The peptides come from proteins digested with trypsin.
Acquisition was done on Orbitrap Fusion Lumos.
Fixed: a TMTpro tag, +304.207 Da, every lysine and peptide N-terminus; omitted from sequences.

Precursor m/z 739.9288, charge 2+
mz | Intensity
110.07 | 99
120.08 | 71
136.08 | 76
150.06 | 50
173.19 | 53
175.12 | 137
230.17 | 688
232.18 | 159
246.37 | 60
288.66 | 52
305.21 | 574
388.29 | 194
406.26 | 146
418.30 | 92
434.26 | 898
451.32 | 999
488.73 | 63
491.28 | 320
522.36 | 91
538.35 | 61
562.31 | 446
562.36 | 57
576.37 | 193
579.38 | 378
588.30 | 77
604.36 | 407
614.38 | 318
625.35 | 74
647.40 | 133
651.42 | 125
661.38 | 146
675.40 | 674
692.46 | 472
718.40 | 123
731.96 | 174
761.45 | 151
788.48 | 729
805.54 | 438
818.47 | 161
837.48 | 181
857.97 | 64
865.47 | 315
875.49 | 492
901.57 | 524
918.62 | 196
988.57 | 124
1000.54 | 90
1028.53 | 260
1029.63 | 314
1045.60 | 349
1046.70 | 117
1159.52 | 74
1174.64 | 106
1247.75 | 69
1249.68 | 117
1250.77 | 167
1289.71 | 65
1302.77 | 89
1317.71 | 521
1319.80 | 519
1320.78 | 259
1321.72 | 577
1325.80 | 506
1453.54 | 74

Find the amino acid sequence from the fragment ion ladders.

Neutral precursor mass: 1477.843 Da, from m/z 739.9288 at charge 2+.

y series, C-terminal end first, starting from the mass of water plus a proton (19.018):
y1 451.32: +432.30 = K(+304.21)
y2 614.38: +163.06 = Y
y3 761.45: +147.07 = F
y4 818.47: +57.02 = G
y5 875.49: +57.02 = G
y6 988.57: +113.08 = L/I
y7 1045.60: +57.03 = G
What is left from the last y ion to MH+: 433.25 = E with the terminal +304.21

Here is the b series, read from the N-terminus and starting from a proton (1.007):
b1 434.26: +433.25 = E with the terminal +304.21
b2 491.28: +57.02 = G
b3 604.36: +113.08 = L/I
b4 661.38: +57.02 = G
b5 718.40: +57.02 = G
b6 865.47: +147.07 = F
b7 1028.53: +163.06 = Y
What remains between the final b ion and the whole peptide (MH+, less water)? 432.31 = K(+304.21)

matched_peptide = EGIGGFYK; calculated_mass = 1477.843 Da. Caveat: nothing in these steps tells L from I.

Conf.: very strong
Fragment assignments: 120.08 = imm(F); 136.08 = imm(Y); 305.21 = cleaved tag; 406.26 = a1; 434.26 = b1; 451.32 = y1; 491.28 = b2; 576.37 = a3; 604.36 = b3; 614.38 = y2; 661.38 = b4; 718.40 = b5; 761.45 = y3; 818.47 = y4; 837.48 = a6; 865.47 = b6; 875.49 = y5; 988.57 = y6; 1000.54 = a7; 1028.53 = b7; 1045.60 = y7